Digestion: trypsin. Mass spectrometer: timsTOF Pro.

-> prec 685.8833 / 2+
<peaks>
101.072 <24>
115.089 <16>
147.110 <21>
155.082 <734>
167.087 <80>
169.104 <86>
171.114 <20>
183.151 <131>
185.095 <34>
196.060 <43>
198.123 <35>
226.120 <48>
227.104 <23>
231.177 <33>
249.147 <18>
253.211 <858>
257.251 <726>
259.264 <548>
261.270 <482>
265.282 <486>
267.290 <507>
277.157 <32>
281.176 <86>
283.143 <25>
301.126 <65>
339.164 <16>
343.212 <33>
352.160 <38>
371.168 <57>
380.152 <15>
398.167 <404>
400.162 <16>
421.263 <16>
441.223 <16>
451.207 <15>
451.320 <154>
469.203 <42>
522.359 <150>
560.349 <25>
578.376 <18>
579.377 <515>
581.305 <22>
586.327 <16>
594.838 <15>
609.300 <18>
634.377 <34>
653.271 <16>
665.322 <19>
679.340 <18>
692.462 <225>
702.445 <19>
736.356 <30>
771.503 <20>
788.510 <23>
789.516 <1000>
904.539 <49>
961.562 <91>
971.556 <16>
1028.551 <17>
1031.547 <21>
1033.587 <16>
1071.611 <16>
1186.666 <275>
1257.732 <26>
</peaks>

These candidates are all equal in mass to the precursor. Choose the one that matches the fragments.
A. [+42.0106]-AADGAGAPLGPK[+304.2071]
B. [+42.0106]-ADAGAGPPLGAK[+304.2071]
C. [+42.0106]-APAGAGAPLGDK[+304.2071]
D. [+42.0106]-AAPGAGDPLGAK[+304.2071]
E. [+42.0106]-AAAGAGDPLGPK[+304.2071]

Candidate D.

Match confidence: 99%
Fragment assignments: 185.095 = b(2)+ | 226.120 = int APG | 339.164 = b(4)+ | 398.167 = int PGAGD | 451.320 = y(1)+ | 522.359 = y(2)+ | 579.377 = y(3)+ | 692.462 = y(4)+ | 789.516 = y(5)+ | 904.539 = y(6)+ | 961.562 = y(7)+ | 1071.611 = y(9)-H2O+ | 1186.666 = y(10)+ | 1257.732 = y(11)+